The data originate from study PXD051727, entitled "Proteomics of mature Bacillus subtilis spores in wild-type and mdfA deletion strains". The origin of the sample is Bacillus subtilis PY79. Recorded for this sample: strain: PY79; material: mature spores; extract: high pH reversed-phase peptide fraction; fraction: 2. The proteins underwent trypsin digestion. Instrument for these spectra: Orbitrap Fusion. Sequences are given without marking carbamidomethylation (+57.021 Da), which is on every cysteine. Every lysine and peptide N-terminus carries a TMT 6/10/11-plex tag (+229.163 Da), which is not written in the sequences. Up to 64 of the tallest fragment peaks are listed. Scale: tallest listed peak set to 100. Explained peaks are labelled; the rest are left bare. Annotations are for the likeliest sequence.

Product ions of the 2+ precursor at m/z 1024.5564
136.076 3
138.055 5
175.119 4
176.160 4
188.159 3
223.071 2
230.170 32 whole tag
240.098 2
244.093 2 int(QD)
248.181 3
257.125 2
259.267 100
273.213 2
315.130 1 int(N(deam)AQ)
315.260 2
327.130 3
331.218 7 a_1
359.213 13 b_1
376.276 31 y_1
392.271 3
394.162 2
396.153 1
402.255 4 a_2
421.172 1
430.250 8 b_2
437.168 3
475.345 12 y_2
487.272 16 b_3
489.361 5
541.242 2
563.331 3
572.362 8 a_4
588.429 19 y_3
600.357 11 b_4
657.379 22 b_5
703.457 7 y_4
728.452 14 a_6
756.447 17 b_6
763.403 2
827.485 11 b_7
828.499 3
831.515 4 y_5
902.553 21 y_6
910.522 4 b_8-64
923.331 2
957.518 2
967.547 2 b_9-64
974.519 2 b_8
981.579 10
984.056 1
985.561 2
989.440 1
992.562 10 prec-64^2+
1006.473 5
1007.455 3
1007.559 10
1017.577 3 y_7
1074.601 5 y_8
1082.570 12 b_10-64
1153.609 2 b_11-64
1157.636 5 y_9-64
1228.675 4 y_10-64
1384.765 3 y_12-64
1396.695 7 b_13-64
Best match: EAGLGVAM(ox)GN(deam)AQDIVK 99%
Modifications: oxidation on M8 and deamidation on N10 | Chemical formula: C82[13C]8H152N20[15N]2O29S | Mass error: -2.1 ppm | Source protein: 5-amino-6-(5-phospho-D-ribitylamino)uracil phosphatase YcsE (ycsE, P42962) | Residues: 210-225 | Organism: Bacillus subtilis